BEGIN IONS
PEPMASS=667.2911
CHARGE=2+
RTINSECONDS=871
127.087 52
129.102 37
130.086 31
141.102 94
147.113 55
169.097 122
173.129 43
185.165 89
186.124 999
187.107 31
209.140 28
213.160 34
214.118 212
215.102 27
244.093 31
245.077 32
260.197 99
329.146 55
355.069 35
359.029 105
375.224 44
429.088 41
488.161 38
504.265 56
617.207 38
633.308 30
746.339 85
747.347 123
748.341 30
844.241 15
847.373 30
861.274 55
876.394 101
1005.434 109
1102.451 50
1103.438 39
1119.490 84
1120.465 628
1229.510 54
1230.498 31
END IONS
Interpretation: NVDEENEEDIK
Posterior probability: 99%
Formula: C53H84N14O26
Mass error: -0.4 ppm
Matched intensity: 73%
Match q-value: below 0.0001
Taxon: Nezara viridula
Labelled peaks:
m/z 147.11: y(1)
m/z 260.20: y(2)
m/z 375.22: y(3)
m/z 504.27: y(4)
m/z 633.31: y(5)
m/z 747.35: y(6)
m/z 876.39: y(7)
m/z 1005.43: y(8)
m/z 1120.47: y(9)
m/z 214.12: b(2)
m/z 329.15: b(3)
m/z 129.10: y(1)-H2O
m/z 130.09: y(1)-NH3
m/z 1102.45: y(9)-H2O
m/z 1103.44: y(9)-NH3
m/z 186.12: a(2)
m/z 187.11: int(VD-CO)
m/z 215.10: int(VD)
m/z 244.09: int(EN)
m/z 245.08: int(DE)
m/z 488.16: int(DEEN)

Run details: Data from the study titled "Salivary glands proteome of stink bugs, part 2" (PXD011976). The sample analysed here came from Nezara viridula. Proteolysis was carried out with trypsin. The measurements were made on Q Exactive Plus.